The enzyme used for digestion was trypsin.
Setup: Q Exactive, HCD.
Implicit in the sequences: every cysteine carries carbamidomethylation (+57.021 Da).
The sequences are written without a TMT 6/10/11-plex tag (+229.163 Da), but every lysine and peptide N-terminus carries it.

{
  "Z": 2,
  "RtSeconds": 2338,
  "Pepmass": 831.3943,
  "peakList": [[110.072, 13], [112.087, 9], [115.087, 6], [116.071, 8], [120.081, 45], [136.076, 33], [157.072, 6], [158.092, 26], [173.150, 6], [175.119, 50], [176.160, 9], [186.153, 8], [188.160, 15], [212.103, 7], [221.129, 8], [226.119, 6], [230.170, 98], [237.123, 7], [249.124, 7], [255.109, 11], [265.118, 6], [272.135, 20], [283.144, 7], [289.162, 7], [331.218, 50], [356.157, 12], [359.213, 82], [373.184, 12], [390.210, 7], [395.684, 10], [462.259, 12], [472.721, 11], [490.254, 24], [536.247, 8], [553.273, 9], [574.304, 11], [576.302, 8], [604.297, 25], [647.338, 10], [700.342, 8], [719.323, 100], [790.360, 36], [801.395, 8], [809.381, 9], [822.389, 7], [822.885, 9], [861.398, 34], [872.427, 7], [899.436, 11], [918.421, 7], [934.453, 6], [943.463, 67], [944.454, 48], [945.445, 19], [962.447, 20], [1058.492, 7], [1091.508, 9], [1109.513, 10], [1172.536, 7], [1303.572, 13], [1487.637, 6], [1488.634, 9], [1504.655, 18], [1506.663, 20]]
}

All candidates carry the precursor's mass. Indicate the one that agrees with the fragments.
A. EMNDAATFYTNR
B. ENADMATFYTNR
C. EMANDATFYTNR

EMNDAATFYTNR (A).

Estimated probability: 0.99
Annotation: 175.119: y1; 289.162: y2; 390.210: y3; 553.273: y4; 700.342: y5; 801.395: y6; 872.427: y7; 943.463: y8; 1058.492: y9; 1172.536: y10; 1303.572: y11; 359.213: b1; 490.254: b2; 604.297: b3; 719.323: b4; 790.360: b5; 861.398: b6; 962.447: b7; 1109.513: b8; 158.092: y1-17; 272.135: y2-17; 373.184: y3-17; 536.247: y4-17; 1091.508: b8-18; 331.218: a1; 462.259: a2; 576.302: a3; 934.453: a7; 822.389: parent-18^2+; 822.885: parent-17^2+; 221.129: internal TF-28; 237.123: internal YT-28; 249.124: internal TF; 265.118: internal YT; 112.087: Imm-R-17; 120.081: Imm-F; 136.076: Imm-Y; 230.170: tag ion